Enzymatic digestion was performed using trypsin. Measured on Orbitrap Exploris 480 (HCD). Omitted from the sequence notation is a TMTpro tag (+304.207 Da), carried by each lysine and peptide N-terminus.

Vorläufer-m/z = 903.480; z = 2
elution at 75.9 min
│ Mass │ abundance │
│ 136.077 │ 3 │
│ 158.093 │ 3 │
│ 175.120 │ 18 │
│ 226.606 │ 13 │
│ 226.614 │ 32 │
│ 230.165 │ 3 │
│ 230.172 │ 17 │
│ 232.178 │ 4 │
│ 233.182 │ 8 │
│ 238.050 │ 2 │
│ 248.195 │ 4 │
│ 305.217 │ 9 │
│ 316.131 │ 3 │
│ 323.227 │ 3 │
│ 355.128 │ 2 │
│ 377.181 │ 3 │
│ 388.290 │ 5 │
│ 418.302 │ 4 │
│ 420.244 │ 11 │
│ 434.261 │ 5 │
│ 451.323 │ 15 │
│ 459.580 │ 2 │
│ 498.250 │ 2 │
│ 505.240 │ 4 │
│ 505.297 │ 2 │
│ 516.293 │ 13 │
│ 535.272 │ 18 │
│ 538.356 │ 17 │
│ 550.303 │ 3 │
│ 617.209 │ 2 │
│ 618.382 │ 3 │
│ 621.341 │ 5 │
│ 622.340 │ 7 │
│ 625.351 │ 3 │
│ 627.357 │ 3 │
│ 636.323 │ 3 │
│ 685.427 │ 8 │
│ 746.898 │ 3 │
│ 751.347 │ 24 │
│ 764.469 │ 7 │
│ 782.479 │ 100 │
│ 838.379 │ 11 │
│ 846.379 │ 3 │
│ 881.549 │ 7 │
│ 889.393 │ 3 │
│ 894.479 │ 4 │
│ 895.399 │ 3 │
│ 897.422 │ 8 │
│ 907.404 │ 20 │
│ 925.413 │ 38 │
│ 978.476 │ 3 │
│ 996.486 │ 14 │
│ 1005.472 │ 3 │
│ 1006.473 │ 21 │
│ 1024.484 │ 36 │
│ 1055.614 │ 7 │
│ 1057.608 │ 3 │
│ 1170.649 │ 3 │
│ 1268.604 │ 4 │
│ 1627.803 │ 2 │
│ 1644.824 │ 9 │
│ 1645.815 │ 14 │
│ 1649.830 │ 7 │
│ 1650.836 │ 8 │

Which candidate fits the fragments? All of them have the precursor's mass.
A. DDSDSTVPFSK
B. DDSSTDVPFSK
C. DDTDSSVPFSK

C: DDTDSSVPFSK.

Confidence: high, 99%
Interpreted peaks: 305.217 [tag ion]; 420.244 [b1]; 451.323 [y1]; 535.272 [b2]; 538.356 [y2]; 636.323 [b3]; 685.427 [y3]; 751.347 [b4]; 764.469 [y4-H2O]; 782.479 [y4]; 838.379 [b5]; 881.549 [y5]; 894.479 [precursor-H2O++]; 897.422 [a6]; 907.404 [b6-H2O]; 925.413 [b6]; 996.486 [a7]; 1006.473 [b7-H2O]; 1024.484 [b7]; 1055.614 [y7]; 1170.649 [y8]; 1268.604 [b9]